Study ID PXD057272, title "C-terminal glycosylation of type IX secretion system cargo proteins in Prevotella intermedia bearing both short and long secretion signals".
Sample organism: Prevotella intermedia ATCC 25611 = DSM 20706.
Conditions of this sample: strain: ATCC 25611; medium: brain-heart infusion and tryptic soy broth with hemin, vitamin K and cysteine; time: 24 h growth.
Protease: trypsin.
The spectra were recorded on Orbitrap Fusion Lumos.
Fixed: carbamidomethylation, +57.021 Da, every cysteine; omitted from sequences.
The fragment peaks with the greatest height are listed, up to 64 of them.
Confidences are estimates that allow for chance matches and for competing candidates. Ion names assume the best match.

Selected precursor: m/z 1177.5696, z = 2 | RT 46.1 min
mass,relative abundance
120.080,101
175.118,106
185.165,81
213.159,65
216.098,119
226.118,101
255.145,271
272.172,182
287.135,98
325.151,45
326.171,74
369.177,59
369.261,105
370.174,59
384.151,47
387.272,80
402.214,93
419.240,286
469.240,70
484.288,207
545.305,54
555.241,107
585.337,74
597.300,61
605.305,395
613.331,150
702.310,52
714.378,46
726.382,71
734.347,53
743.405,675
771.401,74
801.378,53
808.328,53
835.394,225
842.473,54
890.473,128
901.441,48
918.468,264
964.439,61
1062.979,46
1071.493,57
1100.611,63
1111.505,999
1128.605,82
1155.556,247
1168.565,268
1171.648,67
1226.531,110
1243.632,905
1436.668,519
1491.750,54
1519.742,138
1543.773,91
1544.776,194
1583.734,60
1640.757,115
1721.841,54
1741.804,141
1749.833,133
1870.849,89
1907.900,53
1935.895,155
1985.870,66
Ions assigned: y1 at 175.118; y2 at 272.172; y3 at 419.240; y5 at 605.305; y6 at 734.347; y7 at 835.394; y8 at 964.439; y9 at 1111.505; y10 at 1226.531; y12 at 1436.668; y13 at 1583.734; y14 at 1640.757; y15 at 1741.804; y16 at 1870.849; y17 at 1985.870; y18++ at 1071.493; b2 at 213.159; b3 at 369.261; b4 at 484.288; b5 at 613.331; b6 at 714.378; b7 at 771.401; b8 at 918.468; b10 at 1128.605; b11 at 1243.632; b13 at 1519.742; b15 at 1749.833; b17 at 1935.895; y2-NH3 at 255.145; y3-NH3 at 402.214; y18-NH3++ at 1062.979; b8-NH3 at 901.441; a2 at 185.165; a5 at 585.337; a7 at 743.405; a8 at 890.473; a10 at 1100.611; a13 at 1491.750; a15 at 1721.841; a17 at 1907.900; precursor-H2O++ at 1168.565; int. PLD at 326.171; imm(F) at 120.080
Candidates, best first:
  IVRDETGFPLDFETEGEFPR (0.99)
Mods: none; Chemical formula: C106H156N26O35; Precursor mass error: +0.9 ppm; Share of listed intensity explained: 82%; Order not shown by the fragments: I1-V2, P9-L10, G16-E17